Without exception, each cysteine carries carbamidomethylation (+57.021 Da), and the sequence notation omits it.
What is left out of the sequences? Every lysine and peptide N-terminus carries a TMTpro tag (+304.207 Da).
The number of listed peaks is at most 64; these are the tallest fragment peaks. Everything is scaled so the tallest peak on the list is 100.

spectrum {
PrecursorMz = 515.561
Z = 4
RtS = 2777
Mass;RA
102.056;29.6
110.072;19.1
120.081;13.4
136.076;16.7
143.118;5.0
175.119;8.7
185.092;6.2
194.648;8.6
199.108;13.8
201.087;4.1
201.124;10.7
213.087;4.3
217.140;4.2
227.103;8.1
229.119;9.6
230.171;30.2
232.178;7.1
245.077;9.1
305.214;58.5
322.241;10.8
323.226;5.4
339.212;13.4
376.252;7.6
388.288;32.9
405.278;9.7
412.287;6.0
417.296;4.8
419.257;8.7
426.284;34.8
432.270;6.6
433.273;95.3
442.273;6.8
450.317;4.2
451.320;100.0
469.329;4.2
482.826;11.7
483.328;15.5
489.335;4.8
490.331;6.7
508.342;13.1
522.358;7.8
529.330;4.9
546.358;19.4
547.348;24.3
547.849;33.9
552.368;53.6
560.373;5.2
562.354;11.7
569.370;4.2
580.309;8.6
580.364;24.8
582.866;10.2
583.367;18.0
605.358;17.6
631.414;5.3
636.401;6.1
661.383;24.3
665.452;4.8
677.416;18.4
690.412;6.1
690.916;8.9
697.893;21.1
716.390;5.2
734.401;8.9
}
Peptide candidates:
* QLDEGKDLTK: 99%
PTMs: only the fixed ones
Explained intensity: 45%
Bonds covered: 6 of 9
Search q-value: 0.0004
Residues whose order the peaks leave open: E4-D7
Assignments: imm E (102.056) | tag ion (305.214) | a1 (405.278) | b1 (433.273) | y1 (451.320) | b2-NH3 (529.330) | b2 (546.358) | y2 (552.368) | int(GKD) (605.358) | b3 (661.383) | y3 (665.452) | y7-H2O++ (690.916) | b7++ (697.893) | int(DEGK) (734.401)

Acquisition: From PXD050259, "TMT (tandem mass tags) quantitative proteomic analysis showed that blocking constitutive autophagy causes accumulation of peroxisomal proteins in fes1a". The sample is from Arabidopsis thaliana. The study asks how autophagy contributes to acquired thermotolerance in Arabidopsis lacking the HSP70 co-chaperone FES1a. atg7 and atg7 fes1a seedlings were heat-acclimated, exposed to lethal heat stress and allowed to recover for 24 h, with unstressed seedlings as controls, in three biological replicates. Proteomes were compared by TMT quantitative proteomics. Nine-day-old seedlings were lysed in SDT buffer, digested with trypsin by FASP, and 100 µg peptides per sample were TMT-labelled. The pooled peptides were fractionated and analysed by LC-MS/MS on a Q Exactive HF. Sample details: material: seedlings; medium: MS solid medium. Enzyme: trypsin. The mass spectrometer used was Q Exactive HF, with HCD as the fragmentation method.